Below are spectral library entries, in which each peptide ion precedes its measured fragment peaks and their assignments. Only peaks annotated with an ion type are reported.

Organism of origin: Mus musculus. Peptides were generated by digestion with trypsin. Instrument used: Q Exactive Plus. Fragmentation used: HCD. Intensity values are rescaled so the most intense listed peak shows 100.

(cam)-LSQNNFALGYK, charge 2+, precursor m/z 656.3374
101.071 (6) "Q immonium"
120.081 (8) "F immonium"
129.102 (7) "y1-H2O"
130.086 (5) "y1-NH3"
136.076 (28) "Y immonium"
143.118 (100) "a1"
147.113 (10) "y1"
185.128 (6) "AL internal"
230.150 (7) "a2"
240.134 (5) "b2-H2O"
258.143 (7) "b2"
367.197 (14) "y3"
480.282 (12) "y4"
551.318 (11) "y5"
698.388 (6) "y6"
812.430 (6) "y7"
926.470 (13) "y8"
1037.505 (9) "y9-NH3"
1054.533 (8) "y9"
1141.564 (16) "y10"
Reliability: highly likely